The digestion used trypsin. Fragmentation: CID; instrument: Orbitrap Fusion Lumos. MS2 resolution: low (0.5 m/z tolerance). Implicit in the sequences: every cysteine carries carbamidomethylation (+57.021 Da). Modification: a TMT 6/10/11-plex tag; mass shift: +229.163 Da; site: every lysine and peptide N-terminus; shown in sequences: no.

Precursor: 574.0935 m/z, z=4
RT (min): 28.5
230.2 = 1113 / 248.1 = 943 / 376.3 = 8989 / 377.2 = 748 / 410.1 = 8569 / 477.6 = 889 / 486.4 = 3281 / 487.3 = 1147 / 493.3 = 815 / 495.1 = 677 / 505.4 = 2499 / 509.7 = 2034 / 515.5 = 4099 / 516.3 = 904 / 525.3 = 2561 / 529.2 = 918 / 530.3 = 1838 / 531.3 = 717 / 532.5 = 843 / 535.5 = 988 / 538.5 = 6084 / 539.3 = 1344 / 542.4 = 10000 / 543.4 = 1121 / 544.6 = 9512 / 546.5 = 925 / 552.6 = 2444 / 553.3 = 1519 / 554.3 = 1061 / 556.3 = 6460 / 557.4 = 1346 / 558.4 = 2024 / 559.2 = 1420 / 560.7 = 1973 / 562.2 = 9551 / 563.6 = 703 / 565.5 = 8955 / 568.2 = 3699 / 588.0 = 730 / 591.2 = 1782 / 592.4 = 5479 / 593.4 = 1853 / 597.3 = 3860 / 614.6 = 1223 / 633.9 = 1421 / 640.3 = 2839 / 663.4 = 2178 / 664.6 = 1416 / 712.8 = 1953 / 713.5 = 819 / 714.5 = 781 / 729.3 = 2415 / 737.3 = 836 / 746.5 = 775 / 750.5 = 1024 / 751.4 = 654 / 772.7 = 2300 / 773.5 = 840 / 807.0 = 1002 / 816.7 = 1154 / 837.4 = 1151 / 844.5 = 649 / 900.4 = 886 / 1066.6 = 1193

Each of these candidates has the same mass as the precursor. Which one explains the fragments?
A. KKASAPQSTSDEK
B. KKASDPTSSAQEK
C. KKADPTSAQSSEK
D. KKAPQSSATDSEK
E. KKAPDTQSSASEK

KKAPDTQSSASEK, option E. Per candidate, the matched b and y ions number 8 for A, 8 for B, 14 for C, 10 for D and 20 for E.

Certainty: 0.99
Identified fragments: 376.3 y1 +K; 505.4 y2 +E; 592.4 y3 +S; 663.4 y4 +A; 750.5 y5 +S; 837.4 y6 +S; 1066.6 y8 +TQ; 614.6 b5^2+; 729.3 b7^2+ +TQ; 486.4 b7^3+; 772.7 b8^2+ +S; 515.5 b8^3+; 544.6 b9^3+ +S; 568.2 b10^3+ +A; 597.3 b11^3+ +S; 591.2 y9^2+ or b11-H2O^3+; 640.3 y10^2+ or b12^3+; 377.2 y1 isotope; 593.4 y3 isotope